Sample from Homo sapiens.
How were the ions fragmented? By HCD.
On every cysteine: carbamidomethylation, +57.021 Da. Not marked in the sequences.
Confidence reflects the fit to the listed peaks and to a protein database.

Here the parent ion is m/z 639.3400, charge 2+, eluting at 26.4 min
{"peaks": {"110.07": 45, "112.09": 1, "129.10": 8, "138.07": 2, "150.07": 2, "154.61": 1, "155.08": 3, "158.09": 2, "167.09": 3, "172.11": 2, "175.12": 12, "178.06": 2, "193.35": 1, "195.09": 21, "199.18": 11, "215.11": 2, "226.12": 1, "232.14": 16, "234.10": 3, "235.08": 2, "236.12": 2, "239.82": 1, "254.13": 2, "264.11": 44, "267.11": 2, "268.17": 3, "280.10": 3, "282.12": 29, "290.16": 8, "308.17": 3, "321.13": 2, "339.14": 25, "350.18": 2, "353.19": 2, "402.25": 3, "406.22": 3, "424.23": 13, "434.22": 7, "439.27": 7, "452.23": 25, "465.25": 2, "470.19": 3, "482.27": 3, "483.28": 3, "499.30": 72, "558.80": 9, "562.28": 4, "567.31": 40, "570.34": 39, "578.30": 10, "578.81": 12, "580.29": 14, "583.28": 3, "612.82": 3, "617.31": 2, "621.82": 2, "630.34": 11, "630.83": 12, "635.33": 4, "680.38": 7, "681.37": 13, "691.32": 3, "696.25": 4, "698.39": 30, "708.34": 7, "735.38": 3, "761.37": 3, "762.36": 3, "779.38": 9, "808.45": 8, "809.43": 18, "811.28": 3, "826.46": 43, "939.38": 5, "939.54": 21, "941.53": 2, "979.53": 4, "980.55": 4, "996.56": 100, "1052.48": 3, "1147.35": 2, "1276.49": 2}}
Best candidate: SGHGLQQAPGIGR
Confidence: 0.99
Mods: none
Formula: C53H88N20O17
Calculated mass: 1276.6636 Da
Precursor error: +1.4 ppm
Share of listed intensity explained: 82%
Taxon: Homo sapiens
Stretches of unproven order: S1-G2, G10-I11
Interpreted peaks:
H immonium 110.07
R-NH3 immonium 112.09
PG internal 155.08
y1-NH3 158.09
GH-CO internal 167.09
y1 175.12
GH internal 195.09
y2-NH3 215.11
APG internal 226.12
y2 232.14
a3 254.13
b3-H2O 264.11
PGI internal 268.17
b3 282.12
HGL internal 308.17
b4-H2O 321.13
b4 339.14
y4 402.25
a5 424.23
b5-H2O 434.22
b5 452.23
y5-NH3 482.27
y5 499.30
y11-NH3^2+ 558.80
b6-H2O 562.28
y11^2+ 567.31
y6 570.34
b6 580.29
precursor-H2O^2+ 630.34
precursor-NH3^2+ 630.83
y7-NH3 681.37
b7-NH3 691.32
y7 698.39
b7 708.34
b8-H2O 761.37
b8-NH3 762.36
b8 779.38
y8-NH3 809.43
y8 826.46
y9 939.54
y10-NH3 979.53
y10 996.56